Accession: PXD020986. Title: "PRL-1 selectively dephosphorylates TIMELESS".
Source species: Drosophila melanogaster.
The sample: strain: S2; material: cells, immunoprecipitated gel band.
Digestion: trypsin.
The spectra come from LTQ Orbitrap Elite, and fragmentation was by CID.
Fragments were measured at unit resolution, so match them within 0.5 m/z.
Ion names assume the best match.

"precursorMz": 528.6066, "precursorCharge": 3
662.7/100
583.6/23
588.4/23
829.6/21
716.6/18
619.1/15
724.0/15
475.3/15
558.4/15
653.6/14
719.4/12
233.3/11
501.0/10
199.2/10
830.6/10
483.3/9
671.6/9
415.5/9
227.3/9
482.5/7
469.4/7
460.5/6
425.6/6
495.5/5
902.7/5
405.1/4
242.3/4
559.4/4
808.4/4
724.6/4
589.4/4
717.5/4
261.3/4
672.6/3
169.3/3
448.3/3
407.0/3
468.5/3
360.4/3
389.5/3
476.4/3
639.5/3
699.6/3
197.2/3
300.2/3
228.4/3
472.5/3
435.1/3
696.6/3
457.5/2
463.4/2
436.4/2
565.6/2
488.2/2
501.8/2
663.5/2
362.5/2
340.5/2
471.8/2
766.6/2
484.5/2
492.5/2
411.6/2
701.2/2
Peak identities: y_6 (558.4), y_8 +HL (808.4), y_8(2+) (405.1), y_9(2+) +E (469.4), y_11(2+) +VE (583.6), y_12(2+) +A (619.1), y_13(2+) +S (662.7), b_2 +M[Oxidation]L (261.3), y_2-17 (227.3), y_5-18 (483.3), a_2 (233.3), y_13-18(2+) or y_7-18 (653.6), b_14(2+) or y_14(2+) (719.4), y_6 isotope (559.4)
Candidate: M[Oxidation]LSAVEEHLGSLGPK
Estimated confidence: near certain
Chemical formula: C68H114N18O23S
Calculated mass: 1582.8025 Da
Bonds covered: 6 of 14
From protein: Uncharacterized protein CG7065 (CG7065, Q7YZA2)
Residues: 605-619
Species: Drosophila melanogaster
Neutral mass: 1582.798 Da
Stretches of unproven order: M1-L2, V5-E6, H8-L9, G10-K15